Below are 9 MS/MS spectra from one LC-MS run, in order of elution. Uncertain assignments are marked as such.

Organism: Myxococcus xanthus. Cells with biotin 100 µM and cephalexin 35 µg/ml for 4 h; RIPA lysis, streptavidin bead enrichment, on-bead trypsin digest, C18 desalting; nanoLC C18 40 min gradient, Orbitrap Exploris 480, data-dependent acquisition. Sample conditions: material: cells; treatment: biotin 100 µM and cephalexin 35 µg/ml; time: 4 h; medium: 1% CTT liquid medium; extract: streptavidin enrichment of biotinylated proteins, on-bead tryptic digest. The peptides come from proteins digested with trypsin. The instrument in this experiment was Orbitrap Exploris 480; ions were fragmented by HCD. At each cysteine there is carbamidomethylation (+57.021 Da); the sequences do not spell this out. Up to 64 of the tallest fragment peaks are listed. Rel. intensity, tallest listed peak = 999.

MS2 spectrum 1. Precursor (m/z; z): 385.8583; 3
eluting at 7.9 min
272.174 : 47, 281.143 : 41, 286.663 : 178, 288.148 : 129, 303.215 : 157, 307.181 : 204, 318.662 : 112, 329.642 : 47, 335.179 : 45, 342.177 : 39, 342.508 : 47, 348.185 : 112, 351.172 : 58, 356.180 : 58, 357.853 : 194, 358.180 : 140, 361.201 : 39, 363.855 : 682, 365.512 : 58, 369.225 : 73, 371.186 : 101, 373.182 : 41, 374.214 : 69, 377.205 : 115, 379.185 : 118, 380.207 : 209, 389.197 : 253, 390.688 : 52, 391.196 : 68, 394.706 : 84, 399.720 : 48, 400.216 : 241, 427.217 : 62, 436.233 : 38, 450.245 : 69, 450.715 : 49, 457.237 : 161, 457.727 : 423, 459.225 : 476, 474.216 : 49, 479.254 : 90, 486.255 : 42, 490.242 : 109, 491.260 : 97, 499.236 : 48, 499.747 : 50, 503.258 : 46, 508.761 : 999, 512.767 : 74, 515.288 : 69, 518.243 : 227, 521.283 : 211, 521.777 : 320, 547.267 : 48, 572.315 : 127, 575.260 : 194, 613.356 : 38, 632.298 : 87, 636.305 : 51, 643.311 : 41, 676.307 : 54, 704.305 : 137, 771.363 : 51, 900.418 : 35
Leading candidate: RMTEGEM(ox)KR at M+2 [very likely]
Bond coverage: 6 of 8
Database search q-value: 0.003
Explained peaks: 281.143 is y4-H2O 2+; 286.663 is y5-CH4SO 2+; 288.148 is b2; 303.215 is y2; 318.662 is y5 2+; 361.201 is a3; 363.855 is precursor-CH4SO 3+; 371.186 is b3-H2O; 379.185 is precursor-H2O 3+; 389.197 is b3; 450.245 is y3; 490.242 is a4; 518.243 is b4; 547.267 is a5; 572.315 is y5-CH4SO; 575.260 is b5; 636.305 is y5; 676.307 is a6; 704.305 is b6

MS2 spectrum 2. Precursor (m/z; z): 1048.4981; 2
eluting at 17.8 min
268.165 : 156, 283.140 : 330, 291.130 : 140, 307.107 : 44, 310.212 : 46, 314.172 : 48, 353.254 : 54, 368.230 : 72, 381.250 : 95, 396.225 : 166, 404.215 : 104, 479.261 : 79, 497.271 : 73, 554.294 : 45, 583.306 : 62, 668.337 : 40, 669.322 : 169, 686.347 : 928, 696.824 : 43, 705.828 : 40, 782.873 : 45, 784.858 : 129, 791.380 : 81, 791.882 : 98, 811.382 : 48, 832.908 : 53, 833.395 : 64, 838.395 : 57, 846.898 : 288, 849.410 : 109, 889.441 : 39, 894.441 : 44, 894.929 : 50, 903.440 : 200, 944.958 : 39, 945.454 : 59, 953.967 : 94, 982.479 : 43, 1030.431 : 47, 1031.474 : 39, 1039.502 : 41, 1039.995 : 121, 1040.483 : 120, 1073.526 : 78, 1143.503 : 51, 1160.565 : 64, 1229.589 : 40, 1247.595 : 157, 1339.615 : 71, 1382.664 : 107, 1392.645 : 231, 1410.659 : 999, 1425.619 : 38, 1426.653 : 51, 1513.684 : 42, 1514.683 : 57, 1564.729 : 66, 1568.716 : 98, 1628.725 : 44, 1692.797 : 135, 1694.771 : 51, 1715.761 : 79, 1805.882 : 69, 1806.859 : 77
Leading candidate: AIEVDPTEAEAHRDAALCQ [long shot]
Explained peaks: 307.107 is y2; 314.172 is b3; 784.858 is y14 2+; 833.395 is y7; 1568.716 is y14

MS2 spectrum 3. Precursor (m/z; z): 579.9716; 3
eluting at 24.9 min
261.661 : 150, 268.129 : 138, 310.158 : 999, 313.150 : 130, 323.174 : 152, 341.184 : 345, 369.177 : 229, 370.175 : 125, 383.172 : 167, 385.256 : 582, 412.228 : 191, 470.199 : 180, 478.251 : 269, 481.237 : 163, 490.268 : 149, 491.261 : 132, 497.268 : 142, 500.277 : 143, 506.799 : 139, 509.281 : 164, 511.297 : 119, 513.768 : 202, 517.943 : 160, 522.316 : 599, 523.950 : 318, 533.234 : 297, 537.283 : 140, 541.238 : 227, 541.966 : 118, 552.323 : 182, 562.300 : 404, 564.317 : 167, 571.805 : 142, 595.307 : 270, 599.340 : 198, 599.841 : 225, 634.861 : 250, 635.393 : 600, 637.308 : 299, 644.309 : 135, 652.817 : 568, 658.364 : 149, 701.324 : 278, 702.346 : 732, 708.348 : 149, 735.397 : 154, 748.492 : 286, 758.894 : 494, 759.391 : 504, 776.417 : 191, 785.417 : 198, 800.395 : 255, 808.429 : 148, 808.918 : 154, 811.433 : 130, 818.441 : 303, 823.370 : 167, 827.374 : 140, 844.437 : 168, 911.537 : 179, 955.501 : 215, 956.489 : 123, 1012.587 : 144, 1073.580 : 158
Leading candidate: DK(bio)AGQTYILHPLR [very likely]
Bond coverage: 8 of 12
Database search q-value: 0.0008
Protein match: GTP pyrophosphokinase (BHS09_06730, A0A4Y6CPK9)
Explained peaks: 261.661 is y4 2+; 385.256 is y3; 470.199 is b2; 506.799 is y8 2+; 522.316 is y4; 541.238 is b3; 599.340 is y10 2+; 599.841 is y10 2+ isotope; 634.861 is y11 2+; 635.393 is y5; 748.492 is y6; 827.374 is b6; 911.537 is y7; 1012.587 is y8

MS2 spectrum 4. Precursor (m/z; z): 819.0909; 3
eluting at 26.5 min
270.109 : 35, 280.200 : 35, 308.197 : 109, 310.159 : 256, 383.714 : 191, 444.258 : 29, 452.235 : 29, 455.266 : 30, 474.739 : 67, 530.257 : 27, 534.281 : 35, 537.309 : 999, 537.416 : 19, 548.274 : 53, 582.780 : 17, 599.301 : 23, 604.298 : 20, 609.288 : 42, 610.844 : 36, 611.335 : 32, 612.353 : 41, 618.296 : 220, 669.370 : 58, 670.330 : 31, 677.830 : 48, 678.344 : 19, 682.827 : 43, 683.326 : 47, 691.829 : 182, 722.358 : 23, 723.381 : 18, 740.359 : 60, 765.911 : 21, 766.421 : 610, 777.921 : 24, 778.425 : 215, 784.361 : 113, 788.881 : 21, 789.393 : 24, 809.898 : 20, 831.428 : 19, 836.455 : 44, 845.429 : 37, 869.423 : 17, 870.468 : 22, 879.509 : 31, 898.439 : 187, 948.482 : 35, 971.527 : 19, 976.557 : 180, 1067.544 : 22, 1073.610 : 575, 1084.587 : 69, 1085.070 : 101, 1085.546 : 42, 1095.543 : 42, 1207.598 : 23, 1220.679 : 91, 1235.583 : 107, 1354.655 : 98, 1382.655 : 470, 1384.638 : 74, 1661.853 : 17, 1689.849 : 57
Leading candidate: ASEPERNPK(bio)FPPLPGPAPTAR [likely]
Explained peaks: 270.109 is b3-H2O; 308.197 is internal PPL; 383.714 is y8 2+; 444.258 is y4; 452.235 is internal PK(bio); 455.266 is internal FPPL; 537.309 is y11 2+; 599.301 is internal PK(bio)F; 609.288 is b9-H2O 2+; 610.844 is y12 2+; 612.353 is y6; 618.296 is b9 2+; 669.370 is y7; 682.827 is b10-H2O 2+; 683.326 is b10-NH3 2+; 691.829 is b10 2+; 740.359 is b11 2+; 766.421 is y8; 784.361 is b7; 788.881 is b12 2+; 836.455 is y14 2+; 845.429 is b13 2+; 879.509 is y9; 971.527 is y16 2+; 976.557 is y10; 1073.610 is y11; 1084.587 is y18 2+; 1207.598 is a9; 1220.679 is y12; 1235.583 is b9; 1354.655 is a10; 1382.655 is b10; 1661.853 is a13; 1689.849 is b13

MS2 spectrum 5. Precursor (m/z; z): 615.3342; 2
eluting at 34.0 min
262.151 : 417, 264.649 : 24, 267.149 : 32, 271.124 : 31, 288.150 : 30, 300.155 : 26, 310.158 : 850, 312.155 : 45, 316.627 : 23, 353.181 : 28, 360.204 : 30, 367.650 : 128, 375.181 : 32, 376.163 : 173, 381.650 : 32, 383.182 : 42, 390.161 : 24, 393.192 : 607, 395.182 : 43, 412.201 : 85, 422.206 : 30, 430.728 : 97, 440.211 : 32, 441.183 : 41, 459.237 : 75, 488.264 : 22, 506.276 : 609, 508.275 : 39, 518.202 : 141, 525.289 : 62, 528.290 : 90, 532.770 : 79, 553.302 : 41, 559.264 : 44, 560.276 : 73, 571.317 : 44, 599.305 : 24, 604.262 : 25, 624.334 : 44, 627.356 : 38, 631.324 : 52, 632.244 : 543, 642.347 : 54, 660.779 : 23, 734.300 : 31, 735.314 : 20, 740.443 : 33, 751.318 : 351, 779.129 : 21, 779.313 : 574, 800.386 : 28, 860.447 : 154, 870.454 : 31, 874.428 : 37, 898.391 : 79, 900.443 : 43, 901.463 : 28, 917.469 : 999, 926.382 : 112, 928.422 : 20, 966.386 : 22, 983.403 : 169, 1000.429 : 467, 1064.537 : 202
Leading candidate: ELQSLALDVEL [toss-up]
Explained peaks: 353.181 is b3-H2O; 440.211 is b4-H2O; 553.302 is b5-H2O; 571.317 is b5; 624.334 is b6-H2O; 642.347 is b6; 870.454 is b8

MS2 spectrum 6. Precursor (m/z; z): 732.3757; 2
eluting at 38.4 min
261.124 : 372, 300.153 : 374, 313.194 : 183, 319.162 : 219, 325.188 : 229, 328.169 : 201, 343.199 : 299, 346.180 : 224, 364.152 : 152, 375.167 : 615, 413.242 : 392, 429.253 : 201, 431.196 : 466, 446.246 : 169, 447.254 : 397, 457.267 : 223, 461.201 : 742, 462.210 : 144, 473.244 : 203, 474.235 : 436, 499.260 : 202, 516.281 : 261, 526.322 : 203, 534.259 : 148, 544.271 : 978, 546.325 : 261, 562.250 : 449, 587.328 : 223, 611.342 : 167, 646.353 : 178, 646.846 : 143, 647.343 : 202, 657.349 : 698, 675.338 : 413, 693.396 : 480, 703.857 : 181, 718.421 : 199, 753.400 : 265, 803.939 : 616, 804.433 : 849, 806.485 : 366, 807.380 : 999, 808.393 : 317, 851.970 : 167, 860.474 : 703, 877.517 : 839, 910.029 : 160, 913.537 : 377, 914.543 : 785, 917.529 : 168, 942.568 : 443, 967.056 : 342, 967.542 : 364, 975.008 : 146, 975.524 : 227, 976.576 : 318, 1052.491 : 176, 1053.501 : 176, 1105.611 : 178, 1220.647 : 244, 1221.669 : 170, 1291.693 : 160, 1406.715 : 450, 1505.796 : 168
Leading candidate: MLADLIPTFDTIN [likely]
Explained peaks: 431.196 is b4; 462.210 is y4; 516.281 is a5; 544.271 is b5; 807.380 is y7

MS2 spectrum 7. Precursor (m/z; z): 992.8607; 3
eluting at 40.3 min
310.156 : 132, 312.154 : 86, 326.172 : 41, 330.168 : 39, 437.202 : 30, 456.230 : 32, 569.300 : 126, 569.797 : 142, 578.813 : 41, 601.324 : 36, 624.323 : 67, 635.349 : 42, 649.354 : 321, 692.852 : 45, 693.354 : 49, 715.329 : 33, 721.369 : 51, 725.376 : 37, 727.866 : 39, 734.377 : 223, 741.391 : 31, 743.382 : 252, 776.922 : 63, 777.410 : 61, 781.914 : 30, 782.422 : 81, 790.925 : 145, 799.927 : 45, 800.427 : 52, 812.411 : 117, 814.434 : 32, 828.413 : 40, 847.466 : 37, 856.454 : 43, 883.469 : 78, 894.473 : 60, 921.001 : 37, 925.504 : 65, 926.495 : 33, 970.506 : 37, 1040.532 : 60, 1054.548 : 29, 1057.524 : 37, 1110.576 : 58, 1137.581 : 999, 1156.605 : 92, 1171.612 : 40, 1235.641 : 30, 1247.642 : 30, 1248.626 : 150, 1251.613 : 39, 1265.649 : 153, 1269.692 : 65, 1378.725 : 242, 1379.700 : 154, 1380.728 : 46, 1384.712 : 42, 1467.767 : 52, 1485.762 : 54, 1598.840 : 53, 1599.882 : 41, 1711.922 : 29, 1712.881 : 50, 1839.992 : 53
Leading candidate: AKEVTK(bio)SSVLDTILQPDLYPELYK [likely]; alternatively AK(bio)EVTKSSVLDTILQPDLYPELYK [long shot]
Protein match: Myo-inositol-1-phosphate synthase (MXAN_0452, Q1DF51)
Explained peaks, taking the likeliest candidate: 312.154 is b3-NH3; 326.172 is internal PDL; 330.168 is internal EVT; 456.230 is internal TK(bio); 569.300 is y9 2+; 569.797 is b9-H2O 2+; 578.813 is b9 2+; 624.323 is y10-H2O 2+; 635.349 is b10 2+; 649.354 is y5; 692.852 is b11 2+; 693.354 is b11 2+ isotope; 715.329 is internal PDLYPE; 734.377 is b12-H2O 2+; 743.382 is b12 2+; 790.925 is b13-H2O 2+; 799.927 is b13 2+; 800.427 is b13 2+ isotope; 812.411 is y6; 847.466 is b14-H2O 2+; 856.454 is b14 2+; 883.469 is b6; 925.504 is y7; 970.506 is b7; 1040.532 is y8; 1057.524 is b8; 1137.581 is y9; 1156.605 is b9; 1247.642 is y10-H2O; 1248.626 is y10-NH3; 1265.649 is y10; 1269.692 is b10; 1378.725 is y11; 1380.728 is y22-NH3 2+; 1384.712 is b11; 1467.767 is b12-H2O; 1485.762 is b12; 1598.840 is b13; 1711.922 is b14; 1839.992 is b15

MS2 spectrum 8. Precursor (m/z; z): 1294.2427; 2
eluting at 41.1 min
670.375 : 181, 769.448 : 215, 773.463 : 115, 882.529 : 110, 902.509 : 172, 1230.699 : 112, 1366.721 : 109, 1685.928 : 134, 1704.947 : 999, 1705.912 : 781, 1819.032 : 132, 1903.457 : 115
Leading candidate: VGVTAVELLPIQHIVDEPFLIQR at M+1 [toss-up]
Explained peaks: 769.448 is b8; 773.463 is y6; 882.529 is b9; 902.509 is y7; 1704.947 is y14

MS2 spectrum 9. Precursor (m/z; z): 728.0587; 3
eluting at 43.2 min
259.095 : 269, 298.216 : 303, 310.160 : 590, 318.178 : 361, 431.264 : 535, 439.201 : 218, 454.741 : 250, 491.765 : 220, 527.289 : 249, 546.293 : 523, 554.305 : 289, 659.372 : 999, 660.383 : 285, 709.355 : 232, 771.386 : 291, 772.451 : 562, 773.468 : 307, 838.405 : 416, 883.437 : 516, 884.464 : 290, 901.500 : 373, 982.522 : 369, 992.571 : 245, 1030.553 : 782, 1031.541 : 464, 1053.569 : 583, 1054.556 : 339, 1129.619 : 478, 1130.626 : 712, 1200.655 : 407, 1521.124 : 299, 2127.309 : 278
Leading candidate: ALLACK(bio)VAVEEILDIGNK [very likely]
Bond coverage: 11 of 17
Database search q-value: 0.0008
Explained peaks: 259.095 is internal EE; 298.216 is b3; 318.178 is y3; 431.264 is y4; 491.765 is b7 2+; 527.289 is b8 2+; 546.293 is y5; 659.372 is y6; 772.451 is y7; 883.437 is b6; 884.464 is y8-NH3; 901.500 is y8; 982.522 is b7; 1030.553 is y9; 1053.569 is b8; 1129.619 is y10; 1200.655 is y11